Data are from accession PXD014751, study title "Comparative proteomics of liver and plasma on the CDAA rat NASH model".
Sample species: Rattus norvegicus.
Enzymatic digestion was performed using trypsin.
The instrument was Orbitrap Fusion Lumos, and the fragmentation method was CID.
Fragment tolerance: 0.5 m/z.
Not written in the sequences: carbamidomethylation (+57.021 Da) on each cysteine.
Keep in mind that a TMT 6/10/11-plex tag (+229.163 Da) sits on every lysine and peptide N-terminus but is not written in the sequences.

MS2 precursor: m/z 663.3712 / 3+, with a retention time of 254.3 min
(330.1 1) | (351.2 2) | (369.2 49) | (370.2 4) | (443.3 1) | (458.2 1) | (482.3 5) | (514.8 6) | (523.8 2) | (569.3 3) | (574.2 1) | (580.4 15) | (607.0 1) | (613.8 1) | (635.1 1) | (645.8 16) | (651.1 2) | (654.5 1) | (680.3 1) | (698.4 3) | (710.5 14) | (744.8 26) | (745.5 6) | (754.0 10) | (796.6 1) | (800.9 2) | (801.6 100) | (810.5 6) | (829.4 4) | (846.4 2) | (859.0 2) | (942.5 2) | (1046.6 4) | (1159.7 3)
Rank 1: LEQFVSILMESIPPR
Probability correct: 99%
Alternatives: none close
Calculated mass: 1987.1015 Da
Precursor mass error: -4.9 ppm
Matched intensity: 92%
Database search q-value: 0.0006
Source protein: Purine nucleoside phosphorylase (Pnp, P85973)
Organism: Rattus norvegicus
Measured neutral mass: 1987.092 Da
Assignments: 351.2 is y3-H2O | 369.2 is y3 | 370.2 is y3+i | 482.3 is y4 | 514.8 is b7-H2O^2 | 523.8 is b7^2 | 569.3 is y5 | 580.4 is b8^2 | 645.8 is b9^2 | 698.4 is y6 | 710.5 is b10^2 | 744.8 is b11-H2O^2 | 754.0 is b11^2 | 801.6 is b12-H2O^2 | 810.5 is b12^2 | 829.4 is y7 | 846.4 is b5 | 942.5 is y8 | 1046.6 is b7 | 1159.7 is b8